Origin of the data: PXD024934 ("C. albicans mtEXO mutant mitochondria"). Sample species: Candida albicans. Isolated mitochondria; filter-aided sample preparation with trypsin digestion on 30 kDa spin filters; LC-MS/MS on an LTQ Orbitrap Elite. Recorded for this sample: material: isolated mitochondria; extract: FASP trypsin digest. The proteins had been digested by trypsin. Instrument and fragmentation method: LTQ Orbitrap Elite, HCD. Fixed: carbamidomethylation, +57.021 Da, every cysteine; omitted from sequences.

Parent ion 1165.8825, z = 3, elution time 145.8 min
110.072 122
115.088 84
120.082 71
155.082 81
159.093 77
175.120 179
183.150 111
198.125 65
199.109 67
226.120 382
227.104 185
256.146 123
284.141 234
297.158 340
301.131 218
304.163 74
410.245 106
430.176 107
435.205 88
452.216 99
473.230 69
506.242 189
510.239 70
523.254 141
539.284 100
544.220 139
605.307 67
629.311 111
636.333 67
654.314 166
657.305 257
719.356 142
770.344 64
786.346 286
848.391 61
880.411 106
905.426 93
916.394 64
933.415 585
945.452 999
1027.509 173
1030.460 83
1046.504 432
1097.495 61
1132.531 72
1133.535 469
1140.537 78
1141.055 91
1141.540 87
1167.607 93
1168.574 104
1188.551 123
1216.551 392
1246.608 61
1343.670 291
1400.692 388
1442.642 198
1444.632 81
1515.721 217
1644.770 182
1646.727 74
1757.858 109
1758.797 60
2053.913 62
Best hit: YHENIEFPWPEPQALEDGPLSTPENVAMER - 0.99
Modifications: none
Formula: C156H227N39O51S
Error: +4.8 ppm
Backbone bonds with an ion: 26 of 29
Assignments: 175.120 is y1 | 304.163 is y2 | 435.205 is y3 | 506.242 is y4 | 605.307 is y5 | 719.356 is y6 | 848.391 is y7 | 945.452 is y8 | 473.230 is y8++ | 1046.504 is y9 | 1133.535 is y10 | 1246.608 is y11 | 1343.670 is y12 | 1400.692 is y13 | 1515.721 is y14 | 1644.770 is y15 | 1757.858 is y16 | 1027.509 is y19++ | 1140.537 is y21++ | 301.131 is b2 | 430.176 is b3 | 544.220 is b4 | 657.305 is b5 | 786.346 is b6 | 933.415 is b7 | 1030.460 is b8 | 1216.551 is b9 | 1442.642 is b11 | 770.344 is b12++ | 916.394 is b7-NH3 | 629.311 is a5 | 905.426 is a7 | 1188.551 is a9 | 155.082 is GP internal | 198.125 is PQ-CO internal | 199.109 is TP internal | 226.120 is PQ internal | 227.104 is PE internal | 256.146 is PW-CO internal | 284.141 is PW internal | 297.158 is PQA internal | 410.245 is PQAL internal | 452.216 is PEPQ internal | 510.239 is PWPE internal | 523.254 is PEPQA internal | 539.284 is PQALE internal | 654.314 is PQALED internal | 110.072 is immonium H | 120.082 is immonium F | 159.093 is immonium W